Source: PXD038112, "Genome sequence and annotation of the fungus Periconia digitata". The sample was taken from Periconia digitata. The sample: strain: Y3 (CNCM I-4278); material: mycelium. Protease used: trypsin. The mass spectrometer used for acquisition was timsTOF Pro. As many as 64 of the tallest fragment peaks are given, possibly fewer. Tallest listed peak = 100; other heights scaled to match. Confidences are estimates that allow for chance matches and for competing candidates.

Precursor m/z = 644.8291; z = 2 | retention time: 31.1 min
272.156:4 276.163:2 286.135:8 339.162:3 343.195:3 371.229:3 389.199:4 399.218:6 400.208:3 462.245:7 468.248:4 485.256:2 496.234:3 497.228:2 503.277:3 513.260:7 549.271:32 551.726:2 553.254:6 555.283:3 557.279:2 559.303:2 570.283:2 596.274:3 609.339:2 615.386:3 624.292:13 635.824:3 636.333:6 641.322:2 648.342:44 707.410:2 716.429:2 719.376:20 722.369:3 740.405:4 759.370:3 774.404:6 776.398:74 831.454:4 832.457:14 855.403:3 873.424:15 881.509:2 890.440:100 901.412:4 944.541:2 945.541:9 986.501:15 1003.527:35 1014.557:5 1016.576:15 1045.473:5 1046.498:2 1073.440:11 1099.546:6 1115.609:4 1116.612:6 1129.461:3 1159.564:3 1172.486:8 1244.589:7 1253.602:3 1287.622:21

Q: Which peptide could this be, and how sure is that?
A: GDILNGAVSWTR - 99%

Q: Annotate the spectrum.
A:
* 890.440 = y8
* 776.398 = y7
* 648.342 = y5
* 1003.527 = y9
* 549.271 = y4
* 719.376 = y6
* 986.501 = y9-17
* 873.424 = y8-17
* 624.292 = b7-17
* 286.135 = b3
* 462.245 = y3
* 513.260 = b5
* 636.333 = prec-17^2
* 399.218 = b4
* 1116.612 = y10
* 553.254 = b6-17
* 740.405 = b8
* 635.824 = prec-18^2
* 496.234 = b5-17
* 759.370 = y7-17
* 722.369 = b8-18
* 276.163 = y2
* 570.283 = b6
* 641.322 = b7

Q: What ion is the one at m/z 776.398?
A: m/z 776.398 is y7: the last 7 residues (GAVSWTR), charge 1+.